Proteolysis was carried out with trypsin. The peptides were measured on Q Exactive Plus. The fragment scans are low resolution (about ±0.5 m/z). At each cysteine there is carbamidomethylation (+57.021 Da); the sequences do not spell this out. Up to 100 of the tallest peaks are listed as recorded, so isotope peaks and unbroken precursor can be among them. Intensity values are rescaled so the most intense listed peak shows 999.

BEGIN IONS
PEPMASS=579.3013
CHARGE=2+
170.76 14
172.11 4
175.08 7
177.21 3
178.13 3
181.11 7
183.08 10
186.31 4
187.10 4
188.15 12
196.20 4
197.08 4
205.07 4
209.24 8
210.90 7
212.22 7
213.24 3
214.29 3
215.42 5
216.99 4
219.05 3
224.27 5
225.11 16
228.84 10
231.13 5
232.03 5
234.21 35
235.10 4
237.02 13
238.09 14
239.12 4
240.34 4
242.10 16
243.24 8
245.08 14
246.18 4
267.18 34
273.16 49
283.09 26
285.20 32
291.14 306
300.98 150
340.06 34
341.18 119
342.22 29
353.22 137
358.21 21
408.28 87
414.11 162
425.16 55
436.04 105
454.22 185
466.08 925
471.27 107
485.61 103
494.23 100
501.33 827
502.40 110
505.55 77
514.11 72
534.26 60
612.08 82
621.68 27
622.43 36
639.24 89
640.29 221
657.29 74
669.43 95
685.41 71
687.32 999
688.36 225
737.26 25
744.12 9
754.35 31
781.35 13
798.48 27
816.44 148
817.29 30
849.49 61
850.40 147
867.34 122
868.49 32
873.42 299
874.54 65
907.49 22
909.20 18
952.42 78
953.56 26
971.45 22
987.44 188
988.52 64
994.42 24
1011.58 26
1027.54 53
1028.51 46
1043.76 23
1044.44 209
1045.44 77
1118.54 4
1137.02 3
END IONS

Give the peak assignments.
y2: 234.21
b3-H2O: 267.18
y3-H2O: 273.16
b3: 285.20
y3: 291.14
b5-NH3: 454.22
b5: 471.27
y9²⁺: 494.23
y5: 501.33
y5+i: 502.40
b6-H2O: 639.24
b6-NH3: 640.29
b6: 657.29
y6-H2O: 669.43
y6: 687.32
y6+i: 688.36
b7-NH3: 737.26
b7: 754.35
y7-H2O: 798.48
y7: 816.44
y7+i: 817.29
b8-H2O: 849.49
b8-NH3: 850.40
b8: 867.34
b8+i: 868.49
y8: 873.42
y8+i: 874.54
b9-NH3: 907.49
y9: 987.44
y9+i: 988.52
b10-NH3: 994.42
b10: 1011.58
y10-NH3: 1027.54
y10: 1044.44
y10+i: 1045.44

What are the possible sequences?
IGNGEWPIGSK [0.99]

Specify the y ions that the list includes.
y2, y3, y5, y6, y7, y8, y9 and y10.

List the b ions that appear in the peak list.
b3, b5, b6, b7, b8 and b10.